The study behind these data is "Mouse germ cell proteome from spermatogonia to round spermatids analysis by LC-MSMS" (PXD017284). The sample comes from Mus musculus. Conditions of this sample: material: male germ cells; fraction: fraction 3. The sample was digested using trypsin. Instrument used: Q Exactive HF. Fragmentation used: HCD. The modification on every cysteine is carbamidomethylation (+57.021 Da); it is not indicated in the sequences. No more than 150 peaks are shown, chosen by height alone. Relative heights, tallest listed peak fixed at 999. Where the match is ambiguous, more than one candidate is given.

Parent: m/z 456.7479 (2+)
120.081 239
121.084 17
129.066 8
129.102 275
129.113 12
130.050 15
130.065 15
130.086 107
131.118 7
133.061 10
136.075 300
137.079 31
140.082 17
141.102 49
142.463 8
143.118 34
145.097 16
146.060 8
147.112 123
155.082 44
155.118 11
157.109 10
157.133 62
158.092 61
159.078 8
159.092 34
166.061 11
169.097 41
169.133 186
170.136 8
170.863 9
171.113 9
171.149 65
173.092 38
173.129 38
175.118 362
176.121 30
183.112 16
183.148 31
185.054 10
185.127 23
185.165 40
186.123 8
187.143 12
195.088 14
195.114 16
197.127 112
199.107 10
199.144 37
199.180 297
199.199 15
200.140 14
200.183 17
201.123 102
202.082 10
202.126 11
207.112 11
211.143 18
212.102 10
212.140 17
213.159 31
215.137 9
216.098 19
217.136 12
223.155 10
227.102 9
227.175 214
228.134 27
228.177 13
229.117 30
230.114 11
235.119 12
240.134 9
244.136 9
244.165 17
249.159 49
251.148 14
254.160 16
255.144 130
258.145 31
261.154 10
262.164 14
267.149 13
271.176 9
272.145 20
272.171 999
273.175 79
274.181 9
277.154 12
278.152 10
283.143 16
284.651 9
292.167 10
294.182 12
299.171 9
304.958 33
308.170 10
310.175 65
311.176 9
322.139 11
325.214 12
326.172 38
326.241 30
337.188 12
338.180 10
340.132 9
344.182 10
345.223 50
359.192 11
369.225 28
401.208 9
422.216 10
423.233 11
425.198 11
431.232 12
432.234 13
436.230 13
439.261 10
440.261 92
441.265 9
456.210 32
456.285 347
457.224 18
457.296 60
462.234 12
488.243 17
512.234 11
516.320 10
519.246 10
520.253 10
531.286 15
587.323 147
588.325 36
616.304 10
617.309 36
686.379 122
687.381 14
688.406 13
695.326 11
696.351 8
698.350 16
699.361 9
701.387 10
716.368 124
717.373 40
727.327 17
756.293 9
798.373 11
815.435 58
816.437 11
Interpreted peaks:
ion	m/z
y1 +R	175.12
y2 +P	272.17
y4 +PA	440.26
y5 +F	587.32
y6 +E	716.37
y7 +V	815.44
b2 +PV	197.13
b3 +E	326.17
y1-H2O	157.11
y1-NH3	158.09
y2-H2O	254.16
y2-NH3	255.14
y4-NH3	423.23
y6-H2O	698.35
a2	169.13
int(PA-CO)	141.10
int(PA)	169.10
int(VE-CO)	201.12
int(VE)	229.12
imm. F	120.08
imm. R	129.11
imm. F iso1	121.08
a2 iso1	170.14
y1 iso1	176.12
int(VE-CO) iso1	202.13
y2 iso1	273.18
y2 iso2	274.18
y4 iso1	441.27
y5 iso1	588.33
y6 iso1	717.37
y7 iso1	816.44
Candidate peptides:
1. PVEFPAPR | 99%
Modifications: none | Formula: C43H65N11O11 | Theoretical neutral mass: 911.4865 Da | Cleavages seen: 6 of 7 | From protein: Fatty acid synthase (Fasn, P19096) | Peptide ends: one end was not made by the enzyme